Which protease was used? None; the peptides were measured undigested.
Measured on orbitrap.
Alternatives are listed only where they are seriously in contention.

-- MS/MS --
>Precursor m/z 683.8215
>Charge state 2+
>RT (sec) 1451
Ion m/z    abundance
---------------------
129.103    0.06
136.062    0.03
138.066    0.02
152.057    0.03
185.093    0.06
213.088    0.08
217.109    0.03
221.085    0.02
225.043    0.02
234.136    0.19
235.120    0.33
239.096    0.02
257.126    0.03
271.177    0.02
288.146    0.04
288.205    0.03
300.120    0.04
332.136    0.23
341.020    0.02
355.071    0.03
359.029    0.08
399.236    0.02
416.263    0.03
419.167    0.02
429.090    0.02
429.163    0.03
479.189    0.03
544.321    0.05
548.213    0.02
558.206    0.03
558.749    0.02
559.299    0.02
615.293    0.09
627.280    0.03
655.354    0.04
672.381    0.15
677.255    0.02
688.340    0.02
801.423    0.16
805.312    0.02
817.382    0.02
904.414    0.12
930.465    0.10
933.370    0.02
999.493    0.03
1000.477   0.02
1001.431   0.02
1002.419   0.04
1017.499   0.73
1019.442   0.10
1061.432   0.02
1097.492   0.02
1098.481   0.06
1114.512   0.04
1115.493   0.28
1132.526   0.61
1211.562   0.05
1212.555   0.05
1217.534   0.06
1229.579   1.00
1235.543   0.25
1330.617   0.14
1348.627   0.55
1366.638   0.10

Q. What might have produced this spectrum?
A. HPDSEEQQQRL, 0.99

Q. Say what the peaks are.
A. y10+ (1229.58), y8+ (1017.50), y9+ (1132.53), b2+ (235.12), y9-NH3+ (1115.49), b10+ (1235.54), b3-H2O+ (332.14), y6+ (801.42), y5+ (672.38), prec+ (1366.64), y7+ (930.47), y10++ (615.29), internal PD (213.09), b10-H2O+ (1217.53), internal PD-CO (185.09), y10-NH3+ (1212.56), y10-H2O+ (1211.56), y4+ (544.32), y5-NH3+ (655.35), y9-H2O+ (1114.51), internal PDS (300.12), internal QQ (257.13), y3+ (416.26), y8-H2O+ (999.49), internal PDSE (429.16), y2+ (288.21), b2-H2O+ (217.11), internal PDSEE (558.21), b6-H2O+ (677.26), b8-H2O+ (933.37), y8-NH3+ (1000.48), b5-H2O+ (548.21), y2-NH3+ (271.18), b7-H2O+ (805.31), y3-NH3+ (399.24), b4-H2O+ (419.17), b9-H2O+ (1061.43)

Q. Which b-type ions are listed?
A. b2 and b10.

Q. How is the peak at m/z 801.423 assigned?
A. The peak at m/z 801.423 is y6+: the last 6 residues (EQQQRL), charge 1+.